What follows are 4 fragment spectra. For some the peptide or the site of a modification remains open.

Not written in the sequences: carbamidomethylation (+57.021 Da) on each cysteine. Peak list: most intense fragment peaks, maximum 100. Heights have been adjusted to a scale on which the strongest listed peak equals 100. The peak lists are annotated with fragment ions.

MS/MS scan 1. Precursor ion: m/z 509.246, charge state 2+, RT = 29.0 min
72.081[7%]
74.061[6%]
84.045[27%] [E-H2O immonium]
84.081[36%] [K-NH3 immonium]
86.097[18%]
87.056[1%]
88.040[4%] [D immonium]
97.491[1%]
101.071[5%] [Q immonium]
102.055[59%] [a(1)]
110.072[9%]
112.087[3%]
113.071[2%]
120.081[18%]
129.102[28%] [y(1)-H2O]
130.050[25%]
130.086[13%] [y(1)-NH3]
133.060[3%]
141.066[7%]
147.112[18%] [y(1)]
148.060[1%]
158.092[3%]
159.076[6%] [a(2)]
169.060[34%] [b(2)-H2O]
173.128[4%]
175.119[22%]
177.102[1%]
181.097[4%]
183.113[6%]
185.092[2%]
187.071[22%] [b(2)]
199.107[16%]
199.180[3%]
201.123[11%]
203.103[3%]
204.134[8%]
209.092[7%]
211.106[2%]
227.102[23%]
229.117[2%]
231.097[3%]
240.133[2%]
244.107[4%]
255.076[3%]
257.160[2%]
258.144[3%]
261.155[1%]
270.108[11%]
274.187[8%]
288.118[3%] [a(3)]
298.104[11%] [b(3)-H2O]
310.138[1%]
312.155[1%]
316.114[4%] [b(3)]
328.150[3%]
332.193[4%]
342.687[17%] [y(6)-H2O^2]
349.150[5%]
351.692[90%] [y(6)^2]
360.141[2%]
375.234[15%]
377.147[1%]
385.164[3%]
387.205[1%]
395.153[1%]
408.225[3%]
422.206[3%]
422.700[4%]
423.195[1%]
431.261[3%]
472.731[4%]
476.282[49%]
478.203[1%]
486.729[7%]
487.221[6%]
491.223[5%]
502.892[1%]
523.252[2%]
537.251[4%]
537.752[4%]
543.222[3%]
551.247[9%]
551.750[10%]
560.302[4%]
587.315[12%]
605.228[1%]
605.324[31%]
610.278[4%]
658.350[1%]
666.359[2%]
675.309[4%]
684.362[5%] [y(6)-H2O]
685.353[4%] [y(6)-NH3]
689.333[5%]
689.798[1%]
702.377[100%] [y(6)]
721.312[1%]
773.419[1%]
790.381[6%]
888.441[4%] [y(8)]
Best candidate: EGEDKSQPK - 0.60

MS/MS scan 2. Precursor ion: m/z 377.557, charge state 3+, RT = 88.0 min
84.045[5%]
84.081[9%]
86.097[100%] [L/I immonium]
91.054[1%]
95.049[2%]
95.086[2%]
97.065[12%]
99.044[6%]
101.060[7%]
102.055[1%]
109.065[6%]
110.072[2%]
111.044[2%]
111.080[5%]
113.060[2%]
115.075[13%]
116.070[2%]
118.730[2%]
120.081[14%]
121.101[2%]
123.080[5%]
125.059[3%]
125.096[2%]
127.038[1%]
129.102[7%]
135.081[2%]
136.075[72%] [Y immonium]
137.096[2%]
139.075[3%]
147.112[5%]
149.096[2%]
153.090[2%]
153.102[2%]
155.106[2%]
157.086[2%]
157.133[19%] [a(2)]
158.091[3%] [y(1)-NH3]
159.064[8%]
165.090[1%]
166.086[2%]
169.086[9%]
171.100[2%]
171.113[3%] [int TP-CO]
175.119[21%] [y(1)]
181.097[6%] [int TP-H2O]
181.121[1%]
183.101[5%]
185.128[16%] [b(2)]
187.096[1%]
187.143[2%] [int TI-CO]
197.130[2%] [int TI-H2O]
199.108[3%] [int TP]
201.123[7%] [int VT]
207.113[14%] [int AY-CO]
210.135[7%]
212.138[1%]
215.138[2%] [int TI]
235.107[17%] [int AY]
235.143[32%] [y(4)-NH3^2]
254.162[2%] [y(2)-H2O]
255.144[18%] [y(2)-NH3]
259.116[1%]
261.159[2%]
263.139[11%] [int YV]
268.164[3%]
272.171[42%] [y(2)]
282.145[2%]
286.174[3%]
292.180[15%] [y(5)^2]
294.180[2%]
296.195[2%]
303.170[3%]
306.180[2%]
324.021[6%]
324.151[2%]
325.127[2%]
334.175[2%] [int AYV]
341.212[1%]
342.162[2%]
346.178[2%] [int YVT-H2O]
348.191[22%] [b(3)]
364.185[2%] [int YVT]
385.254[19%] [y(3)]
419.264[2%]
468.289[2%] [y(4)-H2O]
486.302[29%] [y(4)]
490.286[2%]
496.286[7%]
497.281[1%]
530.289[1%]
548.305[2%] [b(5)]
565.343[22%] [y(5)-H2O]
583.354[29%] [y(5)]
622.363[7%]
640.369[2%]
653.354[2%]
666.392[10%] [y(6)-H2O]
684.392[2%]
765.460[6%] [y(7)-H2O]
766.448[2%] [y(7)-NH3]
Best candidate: LAYVTPTIPR - 0.99
Mods: none
Bond coverage: 7 of 9
Stretches of unproven order: L1-A2, V4-T5

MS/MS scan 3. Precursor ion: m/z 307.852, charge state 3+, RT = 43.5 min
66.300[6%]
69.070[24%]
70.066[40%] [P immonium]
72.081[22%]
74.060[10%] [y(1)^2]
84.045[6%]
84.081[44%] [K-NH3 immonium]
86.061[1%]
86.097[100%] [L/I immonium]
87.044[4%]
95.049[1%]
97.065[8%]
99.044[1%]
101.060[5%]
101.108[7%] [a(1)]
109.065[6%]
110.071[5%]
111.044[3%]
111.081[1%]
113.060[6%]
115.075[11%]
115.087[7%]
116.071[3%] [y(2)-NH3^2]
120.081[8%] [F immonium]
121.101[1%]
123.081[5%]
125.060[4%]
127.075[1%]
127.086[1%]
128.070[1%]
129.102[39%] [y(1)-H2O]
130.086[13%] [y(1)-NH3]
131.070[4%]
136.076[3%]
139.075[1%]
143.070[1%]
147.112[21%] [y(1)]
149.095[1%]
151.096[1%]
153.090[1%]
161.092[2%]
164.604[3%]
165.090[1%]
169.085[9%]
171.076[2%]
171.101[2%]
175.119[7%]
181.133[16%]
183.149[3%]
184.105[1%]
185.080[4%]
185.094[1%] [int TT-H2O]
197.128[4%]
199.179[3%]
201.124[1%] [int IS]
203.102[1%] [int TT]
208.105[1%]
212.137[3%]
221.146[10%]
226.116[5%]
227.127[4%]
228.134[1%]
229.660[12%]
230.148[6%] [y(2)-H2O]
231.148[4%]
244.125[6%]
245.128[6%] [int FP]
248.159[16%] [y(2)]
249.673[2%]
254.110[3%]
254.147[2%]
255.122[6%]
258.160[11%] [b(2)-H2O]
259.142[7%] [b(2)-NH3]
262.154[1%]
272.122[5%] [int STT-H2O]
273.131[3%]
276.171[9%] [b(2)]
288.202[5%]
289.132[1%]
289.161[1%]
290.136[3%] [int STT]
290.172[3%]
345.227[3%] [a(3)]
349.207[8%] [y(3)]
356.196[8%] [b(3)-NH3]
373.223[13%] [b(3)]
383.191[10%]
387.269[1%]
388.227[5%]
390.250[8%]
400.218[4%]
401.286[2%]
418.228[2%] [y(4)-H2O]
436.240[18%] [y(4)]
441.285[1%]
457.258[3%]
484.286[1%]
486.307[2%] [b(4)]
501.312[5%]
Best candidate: KFPISTTK - 0.99
Mods: none
Bond coverage: 6 of 7
Stretches of unproven order: K1-F2

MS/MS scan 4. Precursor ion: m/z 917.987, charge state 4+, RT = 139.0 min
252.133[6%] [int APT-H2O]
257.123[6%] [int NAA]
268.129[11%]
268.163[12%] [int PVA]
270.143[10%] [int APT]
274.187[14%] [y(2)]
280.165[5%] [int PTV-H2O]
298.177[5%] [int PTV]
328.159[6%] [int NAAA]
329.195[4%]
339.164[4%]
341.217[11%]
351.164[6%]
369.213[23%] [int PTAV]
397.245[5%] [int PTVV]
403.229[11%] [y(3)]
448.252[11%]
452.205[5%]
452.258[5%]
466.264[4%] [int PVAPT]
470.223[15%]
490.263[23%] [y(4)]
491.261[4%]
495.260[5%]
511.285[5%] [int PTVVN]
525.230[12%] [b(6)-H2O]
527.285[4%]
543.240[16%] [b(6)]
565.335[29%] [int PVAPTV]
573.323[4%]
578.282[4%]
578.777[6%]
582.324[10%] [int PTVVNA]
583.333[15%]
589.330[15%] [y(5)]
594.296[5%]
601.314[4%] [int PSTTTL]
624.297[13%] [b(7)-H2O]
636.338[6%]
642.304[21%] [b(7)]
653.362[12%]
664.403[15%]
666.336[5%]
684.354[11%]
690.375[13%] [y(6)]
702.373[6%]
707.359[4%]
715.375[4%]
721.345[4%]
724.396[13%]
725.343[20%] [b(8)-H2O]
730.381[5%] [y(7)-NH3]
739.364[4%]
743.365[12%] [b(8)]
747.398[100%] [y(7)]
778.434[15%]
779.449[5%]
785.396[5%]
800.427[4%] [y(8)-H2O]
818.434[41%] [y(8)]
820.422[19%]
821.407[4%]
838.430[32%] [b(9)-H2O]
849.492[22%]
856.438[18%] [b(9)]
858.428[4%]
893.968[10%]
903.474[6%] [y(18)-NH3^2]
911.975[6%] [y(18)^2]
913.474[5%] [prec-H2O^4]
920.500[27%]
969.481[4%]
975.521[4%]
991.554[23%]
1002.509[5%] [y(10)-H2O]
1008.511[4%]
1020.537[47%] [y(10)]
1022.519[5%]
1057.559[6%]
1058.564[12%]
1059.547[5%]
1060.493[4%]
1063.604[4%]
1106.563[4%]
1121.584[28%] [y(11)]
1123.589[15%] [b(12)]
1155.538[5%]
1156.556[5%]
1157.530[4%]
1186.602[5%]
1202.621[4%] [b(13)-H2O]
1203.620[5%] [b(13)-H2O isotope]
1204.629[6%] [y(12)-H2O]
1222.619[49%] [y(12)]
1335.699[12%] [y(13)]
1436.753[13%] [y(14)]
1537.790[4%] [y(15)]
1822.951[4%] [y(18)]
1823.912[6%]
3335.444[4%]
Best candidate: DSAPTAVTIPVAPTVVNAAAPSTTTLTTTTAGTVSEVR - 0.99
Mods: none
Bond coverage: 19 of 37
Stretches of unproven order: D1-A6, P10-A12, P13-A20, P21-T23, V37-R38

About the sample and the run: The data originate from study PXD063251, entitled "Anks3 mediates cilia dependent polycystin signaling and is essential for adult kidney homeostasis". Sample origin: Mus musculus. The sample: strain: Pkd1 flox/flox; Pax8rtTA; TetOCre; material: primary kidney cell culture; extract: anti-Anks3 immunoprecipitate, 75 kDa gel band. The sample was digested using trypsin. Spectrometer: Q Exactive Plus.